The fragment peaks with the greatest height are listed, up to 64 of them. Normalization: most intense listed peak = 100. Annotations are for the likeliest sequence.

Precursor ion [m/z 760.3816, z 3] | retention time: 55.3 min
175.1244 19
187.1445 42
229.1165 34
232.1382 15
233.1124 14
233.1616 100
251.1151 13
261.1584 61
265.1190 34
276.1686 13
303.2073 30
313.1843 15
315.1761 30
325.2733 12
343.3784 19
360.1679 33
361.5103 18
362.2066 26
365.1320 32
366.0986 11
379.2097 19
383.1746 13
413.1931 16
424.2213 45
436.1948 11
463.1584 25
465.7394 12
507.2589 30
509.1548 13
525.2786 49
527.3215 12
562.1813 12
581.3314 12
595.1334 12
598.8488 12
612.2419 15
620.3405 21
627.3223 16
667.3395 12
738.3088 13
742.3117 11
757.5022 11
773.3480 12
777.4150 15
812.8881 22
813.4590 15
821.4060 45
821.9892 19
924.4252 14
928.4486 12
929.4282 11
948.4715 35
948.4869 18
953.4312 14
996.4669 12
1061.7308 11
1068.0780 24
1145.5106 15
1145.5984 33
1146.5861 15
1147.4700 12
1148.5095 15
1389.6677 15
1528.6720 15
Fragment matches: 1145.5984 y11, 821.4060 y16(2+), 928.4486 y18(2+) +TI, 261.1584 b2 +FL, 424.2213 b3 +Y, 525.2786 b4 +T, 1389.6677 b13, 465.7394 y9-NH3(2+), 812.8881 y16-NH3(2+), 507.2589 b4-H2O, 620.3405 b5-H2O, 233.1616 a2
Match: FLYTIPNGNNPTGNSLTGDRK, highly likely, 90%
Formula: C99H155N29O33
Mass error: -4.9 ppm
Explained intensity: 33%
Cleavages seen: 6 of 20
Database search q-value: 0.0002
Source protein: Kynurenine/alpha-aminoadipate aminotransferase, mitochondrial (Aadat, Q64602)
Location: 193-213
Residues the ladder does not order: F1-L2, P6-N10, P11-G13, N14-K21

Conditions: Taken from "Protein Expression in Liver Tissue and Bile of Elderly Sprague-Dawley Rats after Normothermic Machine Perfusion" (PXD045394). The analysed material came from Rattus norvegicus. Experimental condition: strain: Sprague-Dawley; material: liver tissue. Digestion protease: trypsin. The measurements were made on impact II.